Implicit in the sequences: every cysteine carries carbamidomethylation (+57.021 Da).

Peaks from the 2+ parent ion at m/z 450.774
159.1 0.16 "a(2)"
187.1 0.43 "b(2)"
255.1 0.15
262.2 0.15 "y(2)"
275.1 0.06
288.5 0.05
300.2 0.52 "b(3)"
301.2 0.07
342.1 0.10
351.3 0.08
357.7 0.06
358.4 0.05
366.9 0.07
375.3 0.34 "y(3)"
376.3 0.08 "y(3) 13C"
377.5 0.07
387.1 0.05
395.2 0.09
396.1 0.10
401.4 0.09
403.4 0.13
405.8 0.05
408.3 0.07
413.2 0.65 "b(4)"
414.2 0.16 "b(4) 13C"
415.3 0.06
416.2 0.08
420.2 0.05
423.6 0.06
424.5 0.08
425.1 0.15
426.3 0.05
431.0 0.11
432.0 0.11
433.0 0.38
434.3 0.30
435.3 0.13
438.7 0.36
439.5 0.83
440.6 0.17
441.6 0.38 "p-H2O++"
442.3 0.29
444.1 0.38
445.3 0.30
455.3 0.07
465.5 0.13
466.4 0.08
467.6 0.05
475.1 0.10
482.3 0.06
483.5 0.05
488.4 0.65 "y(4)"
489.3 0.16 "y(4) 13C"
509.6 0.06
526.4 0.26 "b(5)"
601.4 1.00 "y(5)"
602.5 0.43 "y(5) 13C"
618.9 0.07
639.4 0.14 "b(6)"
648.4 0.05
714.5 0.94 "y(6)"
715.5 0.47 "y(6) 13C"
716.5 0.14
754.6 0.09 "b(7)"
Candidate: DALLILDK
Match confidence: 0.99
Modified residues: none
Formula: C41H73N9O13
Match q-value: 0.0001
Neutral mass: 899.533 Da
Order not fixed by the main ion series: D1-A2

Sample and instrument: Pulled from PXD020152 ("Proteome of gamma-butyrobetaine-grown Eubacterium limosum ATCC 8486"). Derived from Eubacterium limosum. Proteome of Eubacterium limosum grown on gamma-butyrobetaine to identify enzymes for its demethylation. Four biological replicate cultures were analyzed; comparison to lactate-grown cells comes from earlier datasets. Sample conditions: strain: ATCC 8486; genome: CP019962.1; material: cells; treatment: gamma-butyrobetaine as growth substrate; dose: 50 mM; medium: defined anaerobic low salt medium. The peptides come from proteins digested with trypsin. Measurements were performed with Orbitrap Fusion as the instrument. Expect fragment mass errors of up to 0.5 m/z.